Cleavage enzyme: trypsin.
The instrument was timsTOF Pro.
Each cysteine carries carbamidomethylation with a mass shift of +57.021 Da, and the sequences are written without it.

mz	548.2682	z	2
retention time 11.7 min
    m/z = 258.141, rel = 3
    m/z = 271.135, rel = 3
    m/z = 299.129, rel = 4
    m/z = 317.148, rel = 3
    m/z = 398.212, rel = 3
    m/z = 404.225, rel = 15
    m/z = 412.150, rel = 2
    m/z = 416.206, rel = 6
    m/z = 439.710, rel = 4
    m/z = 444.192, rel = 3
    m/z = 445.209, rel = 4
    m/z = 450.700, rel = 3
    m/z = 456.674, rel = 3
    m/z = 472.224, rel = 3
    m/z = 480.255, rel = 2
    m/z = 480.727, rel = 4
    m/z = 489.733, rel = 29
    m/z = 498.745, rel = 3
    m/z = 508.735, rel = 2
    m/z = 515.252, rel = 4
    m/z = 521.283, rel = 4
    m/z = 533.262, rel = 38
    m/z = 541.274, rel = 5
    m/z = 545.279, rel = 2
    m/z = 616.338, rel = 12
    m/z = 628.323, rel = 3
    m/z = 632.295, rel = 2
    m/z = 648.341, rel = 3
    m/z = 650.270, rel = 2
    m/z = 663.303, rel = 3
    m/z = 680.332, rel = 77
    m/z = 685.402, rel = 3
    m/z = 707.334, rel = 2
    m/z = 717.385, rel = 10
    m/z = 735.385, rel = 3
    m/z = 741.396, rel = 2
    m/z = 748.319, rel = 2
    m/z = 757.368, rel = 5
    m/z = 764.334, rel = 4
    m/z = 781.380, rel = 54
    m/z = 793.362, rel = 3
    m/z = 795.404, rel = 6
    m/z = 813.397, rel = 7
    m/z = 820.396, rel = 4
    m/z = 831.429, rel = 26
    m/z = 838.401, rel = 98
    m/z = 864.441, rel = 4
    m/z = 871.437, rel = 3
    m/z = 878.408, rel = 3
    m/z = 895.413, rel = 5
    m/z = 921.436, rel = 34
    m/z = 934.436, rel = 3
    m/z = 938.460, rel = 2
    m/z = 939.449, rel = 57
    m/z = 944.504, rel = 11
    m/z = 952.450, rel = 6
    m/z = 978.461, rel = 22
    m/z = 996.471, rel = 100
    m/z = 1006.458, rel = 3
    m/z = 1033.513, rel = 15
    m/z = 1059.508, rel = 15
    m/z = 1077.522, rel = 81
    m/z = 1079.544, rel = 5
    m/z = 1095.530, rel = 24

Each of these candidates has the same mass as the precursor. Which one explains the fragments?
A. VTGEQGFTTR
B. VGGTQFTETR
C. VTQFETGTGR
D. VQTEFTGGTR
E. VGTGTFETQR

Final answer: E, VGTGTFETQR.

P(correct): 99%
Marked peaks: 996.47 y9; 838.40 y7; 680.33 y5; 939.45 y8; 781.38 y6; 533.26 y4; 921.44 b9; 489.73 y9-18^2; 1095.53 parent; 978.46 y9-18; 404.23 y3; 416.21 b5; 820.40 y7-18; 515.25 y4-18; 498.75 y9^2; 663.30 y5-17; 793.36 b8; 258.14 b3; 545.28 b6-18